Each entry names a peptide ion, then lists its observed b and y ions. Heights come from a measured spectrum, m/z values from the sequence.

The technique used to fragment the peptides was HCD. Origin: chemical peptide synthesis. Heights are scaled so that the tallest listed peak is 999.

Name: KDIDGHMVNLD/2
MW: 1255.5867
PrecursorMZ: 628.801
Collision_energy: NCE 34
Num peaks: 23
134.045 151 y1+
244.129 297 b2+
247.129 349 y2+
333.664 641 b6++
357.213 224 b3+
361.172 150 y3+
399.184 741 b7++
448.718 433 b8++
460.240 41 y4+
472.240 158 b4+
505.740 999 b9++
529.262 79 b5+
562.282 183 b10++
591.281 24 y5+
666.321 645 b6+
728.340 28 y6+
785.361 50 y7+
797.361 322 b7+
896.429 243 b8+
900.388 62 y8+
1010.472 165 b9+
1013.472 33 y9+
1128.499 43 y10+

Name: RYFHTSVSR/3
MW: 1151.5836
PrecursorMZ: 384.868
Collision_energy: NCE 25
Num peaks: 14
175.119 140 y1+
262.151 128 y2+
275.153 100 y5++
302.653 679 b4++
320.172 87 b2+
343.683 56 y6++
353.177 357 b5++
361.219 298 y3+
448.251 923 y4+
467.240 797 b3+
498.749 66 y8++
549.299 999 y5+
604.299 353 b4+
686.358 43 y6+

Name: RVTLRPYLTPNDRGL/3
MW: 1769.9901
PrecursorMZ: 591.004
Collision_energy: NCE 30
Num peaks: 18
132.102 182 y1+
189.123 117 y2+
313.708 623 b5++
336.177 99 y6++
345.224 536 y3+
443.767 68 b7++
500.309 64 b8++
550.832 289 b9++
573.301 116 y10++
626.410 69 b5+
656.380 178 b11++
671.347 460 y6+
713.894 999 b12++
758.418 253 y13++
772.395 245 y7+
807.952 334 y14++
885.479 67 y8+
1145.595 195 y10+

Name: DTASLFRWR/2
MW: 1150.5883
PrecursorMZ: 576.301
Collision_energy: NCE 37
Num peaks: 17
175.119 410 y1+
217.082 285 b2+
288.119 66 b3+
332.688 24 y4++
361.198 143 y2+
375.151 86 b4+
389.230 54 y5++
432.746 86 y6++
468.264 144 y7++
517.299 29 y3+
518.788 999 y8++
664.368 66 y4+
777.452 47 y5+
791.405 128 b7+
864.484 101 y6+
935.521 63 y7+
977.484 38 b8+

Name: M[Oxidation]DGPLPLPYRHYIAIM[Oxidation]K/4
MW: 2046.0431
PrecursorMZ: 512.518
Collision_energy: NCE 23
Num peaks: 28
147.113 9 y1+
263.070 58 b2+
294.148 15 y2+
320.091 18 b3+
377.712 8 y6++
417.144 29 b4+
431.885 4 b11+++
436.569 149 y10+++
478.269 53 y4+
486.240 7 b12+++
506.615 236 y12+++
523.934 7 b13+++
530.228 312 b5+
544.309 7 y13+++
576.660 29 y14+++
591.353 23 y5+
595.668 96 y15+++
605.824 28 y9++
627.281 115 b6+
634.010 41 y16+++
647.324 34 b11++
654.350 999 y10++
710.892 45 y11++
728.856 8 b12++
740.365 29 b7+
754.417 6 y6+
759.419 173 y12++
815.961 7 y13++

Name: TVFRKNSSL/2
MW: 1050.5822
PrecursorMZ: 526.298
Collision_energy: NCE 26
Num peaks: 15
201.123 573 b2+
219.134 152 y2+
306.166 65 y3+
373.719 91 b6++
417.235 191 b7++
426.240 405 y7++
460.751 348 b8++
475.775 195 y8++
504.293 299 b4+
548.304 110 y5+
632.388 115 b5+
704.405 118 y6+
746.431 248 b6+
833.463 250 b7+
851.473 999 y7+

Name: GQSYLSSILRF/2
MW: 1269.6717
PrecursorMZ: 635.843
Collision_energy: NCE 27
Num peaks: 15
166.086 415 y1+
186.087 477 b2+
273.119 215 b3+
322.187 107 y2+
435.271 151 y3+
436.183 71 b4+
548.355 92 y4+
549.267 66 b5+
553.304 36 b10++
607.332 60 y10++
722.420 999 y6+
835.504 711 y7+
998.567 404 y8+
1085.599 879 y9+
1105.600 43 b10+

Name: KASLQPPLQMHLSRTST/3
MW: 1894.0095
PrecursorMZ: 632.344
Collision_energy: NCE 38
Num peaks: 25
104.052 51 imm M
120.066 339 y1+
200.139 139 b2+
207.098 42 y2+
264.661 56 b5++
287.171 45 b3+
313.187 72 b6++
400.255 60 b4+
401.214 177 y7++
464.246 62 y4+
528.314 219 b5+
551.278 316 y5+
587.306 104 y10++
625.367 64 b6+
635.832 187 y11++
664.362 377 y6+
684.359 999 y12++
801.421 410 y7+
835.504 108 b8+
932.462 288 y8+
963.562 58 b9+
1060.520 121 y9+
1173.604 56 y10+
1270.657 154 y11+
1367.710 154 y12+